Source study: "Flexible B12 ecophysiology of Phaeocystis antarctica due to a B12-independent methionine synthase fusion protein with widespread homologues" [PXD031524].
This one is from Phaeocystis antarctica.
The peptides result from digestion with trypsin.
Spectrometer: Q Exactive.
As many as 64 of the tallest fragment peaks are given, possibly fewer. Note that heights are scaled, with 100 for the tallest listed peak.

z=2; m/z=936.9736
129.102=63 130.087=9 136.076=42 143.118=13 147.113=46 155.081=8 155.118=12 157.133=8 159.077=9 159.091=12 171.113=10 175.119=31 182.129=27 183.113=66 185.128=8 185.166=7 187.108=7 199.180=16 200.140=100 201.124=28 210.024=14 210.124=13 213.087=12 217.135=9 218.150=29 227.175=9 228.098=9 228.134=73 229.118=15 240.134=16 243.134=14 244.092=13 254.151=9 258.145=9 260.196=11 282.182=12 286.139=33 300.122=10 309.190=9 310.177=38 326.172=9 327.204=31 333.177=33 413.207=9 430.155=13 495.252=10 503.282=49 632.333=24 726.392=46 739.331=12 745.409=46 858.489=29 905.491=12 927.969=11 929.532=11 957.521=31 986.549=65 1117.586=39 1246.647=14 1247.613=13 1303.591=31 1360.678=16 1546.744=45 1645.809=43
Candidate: QVVADNEMGALLEGLDAK
Reliability: almost certain, 99%
Modifications: none | Chemical formula: C79H133N21O29S | Bonds covered: 12 of 17 | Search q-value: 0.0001 | Source protein: CobN/magnesium chelatase domain-containing protein (PANT1444_LOCUS16358, A0A7S0F2E2) | Taxon: Phaeocystis antarctica | Measured neutral mass: 1871.933 Da | Order not shown by the fragments: Q1-V2, A4-D5, N6-E7, L12-E13, G14-L15
Marked peaks: 200.140 = a2; 228.134 = b2; 986.549 = y10; 129.102 = y1-H2O; 503.282 = y5; 147.113 = y1; 745.409 = y7; 1546.744 = y15; 1645.809 = y16; 1117.586 = y11; 310.177 = b3-NH3; 286.139 = VAD internal; 333.177 = y3; 327.204 = b3; 218.150 = y2; 858.489 = y8; 201.124 = y2-NH3; 199.180 = LL-CO internal; 1360.678 = y13; 229.118 = LD internal; 243.134 = LE internal; 143.118 = VA-CO internal; 430.155 = ADNE internal; 210.124 = b2-H2O; 244.092 = NE internal; 739.331 = b7-NH3; 929.532 = y9; 927.969 = precursor-H2O(2+); 495.252 = b5-H2O; 171.113 = VA internal; 309.190 = b3-H2O; 227.175 = LL internal; 130.087 = y1-NH3; 185.128 = AL internal; 157.133 = AL-CO internal